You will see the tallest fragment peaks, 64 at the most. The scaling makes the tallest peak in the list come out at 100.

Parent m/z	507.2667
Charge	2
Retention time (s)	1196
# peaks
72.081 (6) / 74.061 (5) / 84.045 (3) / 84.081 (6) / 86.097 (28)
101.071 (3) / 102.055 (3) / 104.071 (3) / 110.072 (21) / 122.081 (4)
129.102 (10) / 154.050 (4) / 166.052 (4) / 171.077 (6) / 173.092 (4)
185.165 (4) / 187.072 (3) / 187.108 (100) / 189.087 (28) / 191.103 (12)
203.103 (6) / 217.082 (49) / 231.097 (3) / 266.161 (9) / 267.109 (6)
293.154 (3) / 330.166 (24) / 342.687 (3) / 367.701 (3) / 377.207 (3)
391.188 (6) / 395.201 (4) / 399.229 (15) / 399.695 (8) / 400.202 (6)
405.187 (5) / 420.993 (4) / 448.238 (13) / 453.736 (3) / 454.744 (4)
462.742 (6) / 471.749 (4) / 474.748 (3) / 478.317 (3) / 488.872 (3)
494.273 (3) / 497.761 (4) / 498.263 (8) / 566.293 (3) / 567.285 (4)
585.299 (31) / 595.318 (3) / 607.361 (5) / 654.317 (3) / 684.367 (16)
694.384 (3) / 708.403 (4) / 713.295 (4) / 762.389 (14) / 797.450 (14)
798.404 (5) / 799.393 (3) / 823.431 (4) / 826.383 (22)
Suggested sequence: SELVHKETA [0.99]
Modified residues: none; Molecular formula: C43H72N12O16; Calculated monoisotopic mass: 1012.5189 Da; Intensity explained: 57%; Observed mass: 1012.519 Da
Explained peaks: 217.082 (b_2), 585.299 (y_5), 86.097 (immonium L/I), 189.087 (a_2), 330.166 (b_3), 110.072 (immonium H), 684.367 (y_6), 399.229 (y_7²⁺), 797.450 (y_7), 448.238 (y_4), 191.103 (y_2), 266.161 (int. HK), 498.263 (parent-H2O²⁺), 72.081 (immonium V), 203.103 (int. ET-CO), 462.742 (b_8²⁺), 84.081 (immonium K-NH3), 74.061 (immonium T), 567.285 (y_5-H2O), 395.201 (int. HKE), 173.092 (y_2-H2O), 823.431 (b_7), 454.744 (y_8-H2O²⁺), 293.154 (y_5²⁺), 342.687 (y_6²⁺), 453.736 (b_8-H2O²⁺), 84.045 (immonium E-H2O), 102.055 (immonium E), 694.384 (b_6), 494.273 (int. VHKE), 231.097 (int. ET), 566.293 (b_5), 478.317 (int. LVHK)

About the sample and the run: Taxonomy: Homo sapiens. Conditions of this sample: strain: HMy2.C1R transfected with HLA-B*40:02; material: B lymphoblastoid cells; extract: HLA class I-bound peptides (W6/32 immunoaffinity, acid elution). Prep note: protease digestion skipped. Instrument: Q Exactive (fragmentation by HCD).